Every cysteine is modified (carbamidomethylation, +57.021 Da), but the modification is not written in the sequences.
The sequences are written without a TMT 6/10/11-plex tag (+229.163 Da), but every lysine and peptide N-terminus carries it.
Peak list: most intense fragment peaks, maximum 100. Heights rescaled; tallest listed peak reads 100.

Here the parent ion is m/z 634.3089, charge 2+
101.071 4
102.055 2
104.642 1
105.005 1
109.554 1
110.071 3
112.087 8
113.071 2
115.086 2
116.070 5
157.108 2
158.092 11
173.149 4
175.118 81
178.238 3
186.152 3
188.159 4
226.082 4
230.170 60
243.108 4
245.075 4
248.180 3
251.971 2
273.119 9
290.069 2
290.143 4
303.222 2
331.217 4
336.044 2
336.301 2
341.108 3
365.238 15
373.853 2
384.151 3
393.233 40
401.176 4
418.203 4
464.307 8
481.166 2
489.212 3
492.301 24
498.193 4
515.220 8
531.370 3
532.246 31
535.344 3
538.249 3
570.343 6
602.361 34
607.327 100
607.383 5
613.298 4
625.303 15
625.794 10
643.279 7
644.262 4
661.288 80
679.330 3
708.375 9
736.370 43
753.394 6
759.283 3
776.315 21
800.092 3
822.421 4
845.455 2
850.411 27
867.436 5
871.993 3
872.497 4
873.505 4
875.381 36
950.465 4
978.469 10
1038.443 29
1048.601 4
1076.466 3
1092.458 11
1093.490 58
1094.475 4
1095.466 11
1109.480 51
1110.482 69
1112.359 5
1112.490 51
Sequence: YVDENQDR (almost certain, 99%)
Elemental formula: C50[13C]4H83N14[15N]O20
Calculated monoisotopic mass: 1266.6043 Da
Error: -0.9 ppm
Share of listed intensity explained: 66%
Protein: Cytosolic non-specific dipeptidase (CNDP2, A0ABI7X4T6)
Location: 10-17
Measured neutral mass: 1266.603 Da
Order not shown by the fragments: none
Peak labels:
Q immonium	101.071
E immonium	102.055
R-NH3 immonium	112.087
y_1-H2O	157.108
y_1-NH3	158.092
y_1	175.118
cleaved tag	230.170
int(NQ)	243.108
int(DE)	245.075
y_2-NH3	273.119
y_2	290.143
a_1	365.238
b_1	393.233
y_3-NH3	401.176
y_3	418.203
a_2	464.307
b_2	492.301
y_4-NH3	515.220
y_4	532.246
b_3	607.327
precursor-H2O++	625.303
precursor-NH3++	625.794
y_5-H2O	643.279
y_5-NH3	644.262
y_5	661.288
a_4	708.375
b_4	736.370
y_6-NH3	759.283
y_6	776.315
a_5	822.421
b_5	850.411
y_7	875.381
b_6	978.469
b_7-NH3	1076.466
b_7	1093.490

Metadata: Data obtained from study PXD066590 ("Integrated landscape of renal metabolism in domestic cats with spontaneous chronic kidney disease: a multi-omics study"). The analysed material came from Felis catus. Recorded for this sample: material: kidney cortex. Protease used: trypsin. The instrument in this experiment was Orbitrap Fusion Lumos.